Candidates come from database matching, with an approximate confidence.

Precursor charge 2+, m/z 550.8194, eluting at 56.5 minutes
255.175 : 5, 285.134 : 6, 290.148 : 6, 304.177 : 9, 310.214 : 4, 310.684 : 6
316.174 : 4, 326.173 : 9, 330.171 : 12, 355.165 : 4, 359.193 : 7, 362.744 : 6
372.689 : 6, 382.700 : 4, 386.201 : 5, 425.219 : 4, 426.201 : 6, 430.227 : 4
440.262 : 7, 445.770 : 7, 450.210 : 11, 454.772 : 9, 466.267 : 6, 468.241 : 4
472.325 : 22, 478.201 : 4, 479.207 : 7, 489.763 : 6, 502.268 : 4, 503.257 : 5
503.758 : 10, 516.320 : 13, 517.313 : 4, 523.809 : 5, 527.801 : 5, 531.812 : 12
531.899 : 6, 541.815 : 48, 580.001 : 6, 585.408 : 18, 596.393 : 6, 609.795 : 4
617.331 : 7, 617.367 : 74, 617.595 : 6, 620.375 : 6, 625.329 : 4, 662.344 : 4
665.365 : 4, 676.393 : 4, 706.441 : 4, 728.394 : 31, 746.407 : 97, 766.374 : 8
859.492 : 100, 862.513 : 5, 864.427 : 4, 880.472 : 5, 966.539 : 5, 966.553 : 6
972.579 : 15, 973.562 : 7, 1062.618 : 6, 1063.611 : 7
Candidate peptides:
1) QLLETIIDR [99%]
Modifications: none; Intensity explained: 53%; Bond coverage: 6 of 8; Measured neutral mass: 1099.624 Da
Assigned peaks: y(2) = 290.148; y(3)-NH3 = 386.201; b(4)-H2O = 466.267; y(4) = 516.320; prec-H2O 2+ = 541.815; y(5) = 617.367; y(6)-H2O = 728.394; y(6) = 746.407; y(7) = 859.492; y(8) = 972.579

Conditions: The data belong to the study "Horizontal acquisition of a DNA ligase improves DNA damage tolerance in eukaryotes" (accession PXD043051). Source organism: Adineta vaga. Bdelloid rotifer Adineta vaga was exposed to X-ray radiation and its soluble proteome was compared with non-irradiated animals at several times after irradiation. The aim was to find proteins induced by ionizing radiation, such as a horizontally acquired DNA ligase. Digested with trypsin. Acquisition instrument: timsTOF Pro.